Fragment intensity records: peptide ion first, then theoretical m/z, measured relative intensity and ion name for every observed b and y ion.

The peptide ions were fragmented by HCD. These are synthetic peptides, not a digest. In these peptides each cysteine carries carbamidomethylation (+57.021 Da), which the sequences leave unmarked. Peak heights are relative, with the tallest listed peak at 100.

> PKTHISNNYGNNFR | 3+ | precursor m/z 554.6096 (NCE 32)
175.119:7(y1) 226.155:5(b2) 232.634:2(b4 2+) 289.176:6(b5 2+)
322.187:5(y2) 332.692:4(b6 2+) 385.683:1(y6 2+) 389.714:5(b7 2+)
436.230:8(y3) 446.735:18(b8 2+) 464.262:8(b4) 528.267:5(b9 2+)
550.273:18(y4) 577.346:6(b5) 607.295:100(y5) 668.313:5(y11 2+)
770.358:26(y6) 778.421:6(b7) 782.884:5(y13 2+) 884.401:9(y7)
892.464:14(b8) 998.444:7(y8) 1085.476:11(y9) 1198.560:2(y10)

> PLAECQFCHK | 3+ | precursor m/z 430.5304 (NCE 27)
147.113:18(y1) 211.144:22(b2) 222.605:1(y3 2+) 282.181:11(b3)
284.172:19(y2) 296.139:8(y4 2+) 411.224:24(b4) 440.184:31(y6 2+)
444.202:33(y3) 504.705:25(y7 2+) 540.224:100(y8 2+) 571.254:8(b5)
591.271:47(y4) 596.766:70(y9 2+) 699.313:6(b6) 719.329:15(y5)
846.381:1(b7) 879.360:25(y6) 1008.403:13(y7) 1079.440:4(y8)

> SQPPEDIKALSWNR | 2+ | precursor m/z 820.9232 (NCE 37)
175.119:19(y1) 216.098:45(b2) 289.162:4(y2) 313.151:2(b3)
437.748:3(y7 2+) 475.241:8(y3) 494.290:2(y8 2+) 551.804:4(y9 2+)
562.273:24(y4) 616.325:5(y10 2+) 664.852:50(y11 2+) 675.357:22(y5)
713.378:100(y12 2+) 746.394:52(y6) 874.489:47(y7) 987.573:39(y8)
1102.600:22(y9) 1231.643:17(y10) 1328.696:44(y11) 1425.749:29(y12)

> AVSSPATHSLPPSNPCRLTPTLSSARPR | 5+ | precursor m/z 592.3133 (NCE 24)
171.113:95(b2) 175.119:3(y1) 258.145:11(b3) 272.172:2(y2)
345.177:4(b4) 376.190:4(b8 2+) 476.248:2(b10 2+) 573.301:2(b12 2+)
587.290:28(b17 3+) 637.339:18(y17 3+) 669.690:100(y18 3+) 673.839:3(b14 2+)
707.385:13(y19 3+) 722.365:18(b15 2+) 736.395:17(y20 3+) 782.082:12(y21 3+)
815.764:6(y22 3+) 951.489:4(b10)

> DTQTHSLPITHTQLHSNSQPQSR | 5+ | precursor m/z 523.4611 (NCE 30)
175.119:3(y1) 217.082:11(b2) 244.135:30(y4 2+) 262.151:13(y2)
390.210:10(y3) 452.218:2(y8 2+) 487.262:100(y4) 507.250:7(y13 3+)
540.933:3(y14 3+) 599.967:7(b16 3+) 610.978:25(y16 3+) 615.321:2(y5)
637.982:8(b17 3+) 641.318:3(y11 2+) 666.992:9(b18 3+) 670.279:6(b6)
691.842:9(y12 2+) 702.353:10(y6) 723.370:3(y19 3+) 760.372:11(y13 2+)
810.896:9(y14 2+) 816.396:3(y7) 903.428:9(y8) 915.964:3(y16 2+)

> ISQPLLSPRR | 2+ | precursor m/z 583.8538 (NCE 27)
175.119:43(y1) 201.123:7(b2) 419.767:100(y7 2+) 428.273:15(y3)
483.796:27(y8 2+) 515.305:21(y4) 527.312:46(y9 2+) 539.319:6(b5)
628.389:15(y5) 838.526:78(y7) 992.589:29(b9)

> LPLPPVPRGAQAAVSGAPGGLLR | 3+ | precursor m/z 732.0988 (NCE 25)
211.144:24(b2) 306.695:4(y6 2+) 324.228:18(b3) 421.281:5(b4)
515.330:2(y5) 599.359:4(b12 2+) 612.383:16(y6) 634.877:11(b13 2+)
683.420:3(y7) 684.411:19(b14 2+) 727.928:11(b15 2+) 740.441:12(y8)
756.438:2(b16 2+) 789.447:5(y17 2+) 791.957:6(b17 2+) 827.473:23(y9)
838.981:2(y18 2+) 887.508:26(y19 2+) 926.542:5(y10) 936.034:100(y20 2+)
992.576:21(y21 2+)

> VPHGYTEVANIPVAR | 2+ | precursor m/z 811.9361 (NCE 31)
175.119:7(y1) 197.128:6(b2) 246.156:2(y2) 334.187:20(b3)
391.209:7(b4) 442.277:21(y4) 534.759:1(b10 2+) 554.272:5(b5)
555.361:4(y5) 655.320:1(b6) 669.404:6(y6) 713.875:100(y13 2+)
740.441:17(y7) 762.402:27(y14 2+) 784.362:3(b7) 839.510:12(y8)
883.431:2(b8) 954.468:2(b9) 968.552:9(y9) 1068.511:2(b10)
1069.600:19(y10) 1181.595:2(b11) 1232.663:14(y11) 1289.685:35(y12)
1426.744:12(y13)

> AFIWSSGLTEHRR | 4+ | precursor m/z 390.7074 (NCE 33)
175.119:90(y1) 219.113:47(b2) 234.643:27(y3 2+) 299.164:8(y4 2+)
332.197:11(b3) 349.688:38(y5 2+) 406.230:36(y6 2+) 434.741:100(y7 2+)
468.279:8(y3) 478.257:74(y8 2+) 518.276:7(b4) 521.773:55(y9 2+)
614.813:38(y10 2+)

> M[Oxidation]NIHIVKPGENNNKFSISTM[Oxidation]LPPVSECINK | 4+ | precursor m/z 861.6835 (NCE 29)
147.113:6(y1) 261.156:5(y2) 262.086:6(b2) 375.170:7(b3)
473.737:10(y8 2+) 522.263:91(y9 2+) 534.270:4(y4) 625.313:7(b5)
625.322:7(b11 2+) 724.381:10(b6) 750.345:10(y6) 763.377:10(b20 3+)
801.072:4(b21 3+) 833.423:5(b22 3+) 849.413:8(y7) 946.466:32(y8)
977.004:6(b17 2+) 1043.519:100(y9) 1071.044:4(b19 2+) 1144.562:3(b20 2+)
1155.067:4(y20 2+) 1156.603:5(y10) 1201.104:8(b21 2+)

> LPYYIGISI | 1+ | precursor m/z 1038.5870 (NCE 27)
211.144:10(b2) 219.134:4(y2) 332.218:1(y3) 374.207:24(b3)
389.239:3(y4) 502.324:8(y5) 537.271:100(b4) 650.355:45(b5)
665.387:7(y6) 707.376:85(b6) 820.460:46(b7) 907.492:13(b8)
925.503:10(y8)

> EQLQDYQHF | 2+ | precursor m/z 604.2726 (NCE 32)
166.086:6(y1) 258.108:51(b2) 303.145:100(y2) 371.193:5(b3)
419.180:2(y6 2+) 431.204:14(y3) 475.722:4(y7 2+) 594.267:30(y4)
709.294:72(y5) 837.353:35(y6) 950.437:60(y7)